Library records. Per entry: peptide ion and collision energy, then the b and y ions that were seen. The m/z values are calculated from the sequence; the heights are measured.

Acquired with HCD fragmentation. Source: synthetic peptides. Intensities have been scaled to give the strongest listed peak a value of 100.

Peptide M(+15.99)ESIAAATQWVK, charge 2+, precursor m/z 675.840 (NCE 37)
147.113 21 y1
246.181 15 y2
277.085 100 b2
364.117 47 b3
432.261 43 y3
477.201 2 b4
548.238 2 b5
560.319 11 y4
619.276 1 b6
661.367 20 y5
732.404 17 y6
803.441 24 y7
874.478 34 y8
987.562 9 y9
1074.594 10 y10
1203.637 2 y11

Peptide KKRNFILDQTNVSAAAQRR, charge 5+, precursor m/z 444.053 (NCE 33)
129.102 23 b2++
175.119 22 y1
201.122 3 y5+++
257.197 2 b2
265.662 2 y4++
301.180 9 y5++
336.699 42 y6++
337.708 4 b5++
380.215 100 y7++
394.250 17 b6++
429.749 48 y8++
450.793 17 b7++
459.279 1 y3
486.770 39 y9++
508.306 40 b8++
530.316 3 y4
537.294 6 y10++
572.335 19 b9++
601.353 4 y5
622.859 6 b10++
672.390 2 y6
679.881 7 b11++
787.494 4 b6
900.578 2 b7
1015.605 3 b8

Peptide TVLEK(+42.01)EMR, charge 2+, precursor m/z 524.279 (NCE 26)
175.119 3 y1
201.123 40 b2
306.159 4 y2
314.207 5 b3
367.679 1 y5++
424.221 44 y6++
435.202 6 y3
443.250 2 b4
473.755 3 y7++
605.308 17 y4
734.350 28 y5
847.434 100 y6
946.503 2 y7

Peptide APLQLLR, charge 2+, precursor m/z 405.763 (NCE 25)
169.097 15 b2
175.119 4 y1
282.181 3 b3
288.203 4 y2
321.719 3 y5++
370.245 100 y6++
401.287 14 y3
410.240 2 b4
529.346 33 y4
642.430 41 y5
739.482 7 y6

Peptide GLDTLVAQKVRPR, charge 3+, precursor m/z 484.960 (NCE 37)
171.113 31 b2
175.119 12 y1
272.172 14 y2
286.140 10 b3
328.222 3 y5++
387.187 6 b4
392.251 7 y6++
427.770 39 y7++
428.273 21 y3
477.304 70 y8++
500.271 2 b5
527.341 6 y4
533.846 46 y9++
584.370 62 y10++
641.883 100 y11++
655.436 7 y5
698.425 3 y12++
783.495 7 y6
854.532 14 y7
953.600 4 y8

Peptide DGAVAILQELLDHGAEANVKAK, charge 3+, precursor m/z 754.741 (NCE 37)
147.113 7 y1
173.056 54 b2
218.150 13 y2
244.093 100 b3
343.161 20 b4
346.245 15 y3
414.198 21 b5
445.313 3 y4
512.780 4 y10++
559.356 3 y5
626.836 4 y12++
630.393 5 y6
683.378 5 y13++
747.899 6 y14++
759.436 4 y7
811.928 5 y15++
830.473 3 y8
868.471 17 y16++
887.495 19 y9
897.468 2 b9
925.013 5 y17++
960.531 13 y18++
1010.065 2 y19++
1024.553 22 y10
1139.580 12 y11
1252.664 9 y12
1365.749 3 y13
1494.791 4 y14
1503.780 2 b15

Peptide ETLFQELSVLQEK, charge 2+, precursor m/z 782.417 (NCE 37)
147.113 14 y1
231.098 51 b2
276.155 19 y2
344.182 29 b3
404.214 48 y3
491.250 5 b4
517.298 100 y4
616.366 29 y5
619.309 2 b5
703.398 62 y6
748.351 2 b6
816.483 43 y7
945.525 41 y8
1073.584 22 y9
1220.652 20 y10
1333.736 2 y11

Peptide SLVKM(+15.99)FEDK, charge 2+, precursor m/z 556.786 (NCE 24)
147.113 32 y1
201.123 62 b2
262.140 80 y2
300.192 20 b3
391.182 4 y3
407.194 16 y6++
428.287 5 b4
456.728 100 y7++
513.270 15 y8++
538.251 10 y4
575.322 5 b5
685.286 29 y5
813.381 60 y6
851.433 46 b7
912.450 54 y7
966.460 29 b8

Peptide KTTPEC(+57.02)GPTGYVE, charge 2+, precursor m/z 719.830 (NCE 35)
148.060 88 y1
230.150 7 b2
247.129 100 y2
331.198 29 b3
387.676 1 b7++
410.192 3 y3
436.203 2 b8++
486.726 6 b9++
515.237 15 b10++
557.293 12 b5
596.769 6 b11++
665.314 6 y6
717.324 13 b6
722.336 5 y7
774.345 25 b7
882.366 2 y8
972.445 16 b9
1029.467 76 b10
1108.462 3 y10
1192.530 57 b11
1291.599 4 b12

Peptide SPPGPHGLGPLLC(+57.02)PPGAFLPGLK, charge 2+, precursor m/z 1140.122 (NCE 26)
185.092 7 b2
414.271 100 y4
527.355 11 y5
573.278 9 b6
630.299 7 b7
674.424 5 y6
743.383 17 b8
800.405 11 b9
803.414 7 b17++
876.948 9 b18++
933.490 18 b19++
971.043 9 y19++
996.588 33 y10
1010.542 8 b11
1048.080 97 y21++
1067.069 13 b22++
1096.606 30 y22++
1123.626 15 b12
1156.618 16 y11
1283.656 42 b13
1479.839 18 y14
1536.861 23 y15
1605.821 5 b17
1649.945 5 y16
1706.966 9 y17
1865.973 42 b19
1998.099 13 y20

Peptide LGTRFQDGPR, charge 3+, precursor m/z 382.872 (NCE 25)
171.113 2 b2
175.119 1 y1
329.193 19 y3
444.220 3 y4
488.752 16 y8++
517.262 100 y9++
719.347 1 y6

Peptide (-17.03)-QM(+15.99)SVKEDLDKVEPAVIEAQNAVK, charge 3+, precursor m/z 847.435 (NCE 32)
147.113 16 y1
159.113 6 y3++
246.181 10 y2
259.075 21 b2
317.218 6 y3
346.107 27 b3
380.203 3 y7++
431.261 13 y4
445.175 13 b4
559.320 13 y5
570.325 30 y11++
587.276 2 b10++
630.357 36 y6
636.811 21 b11++
701.332 31 b12++
702.313 17 b6
759.400 51 y7
785.377 6 b14++
817.340 16 b7
834.911 13 b15++
872.484 66 y8
891.453 6 b16++
930.424 12 b8
955.974 3 b17++
971.552 31 y9
984.518 4 y18++
1042.589 23 y10
1045.451 38 b9
1048.565 6 y19++
1055.522 3 b19++
1139.642 100 y11
1173.546 14 b10
1268.684 22 y12
1272.614 7 b11
1367.753 6 y13
1401.657 12 b12

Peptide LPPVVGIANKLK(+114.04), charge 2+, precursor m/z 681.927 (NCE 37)
211.144 46 b2
261.156 45 y1
308.197 21 b3
374.240 30 y2
407.265 12 b4
495.311 6 b10++
502.335 32 y3
506.334 7 b5
563.355 14 b6
576.859 14 y10++
616.378 32 y4
625.385 100 y11++
687.415 37 y5
800.499 15 y6
857.520 56 y7
956.589 46 y8
989.614 6 b10
1055.657 9 y9
1152.710 68 y10

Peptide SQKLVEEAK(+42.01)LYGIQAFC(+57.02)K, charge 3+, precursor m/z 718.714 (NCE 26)
147.113 7 y1
216.098 5 b2
307.143 18 y2
344.193 5 b3
383.699 3 y6++
454.212 12 y3
457.277 5 b4
493.742 21 y8++
525.249 17 y4
528.290 40 b9++
550.284 6 y9++
556.345 11 b5
584.832 10 b10++
635.337 7 y10++
653.308 29 y5
666.364 4 b11++
685.388 7 b6
694.875 5 b12++
766.392 18 y6
814.430 9 b7
815.446 2 b14++
823.413 90 y7
850.965 5 b15++
885.468 15 b8
970.021 4 y16++
986.476 100 y8
1055.573 37 b9
1099.560 44 y9
1168.657 23 b10
1269.666 2 y10
1331.721 2 b11
1388.742 2 b12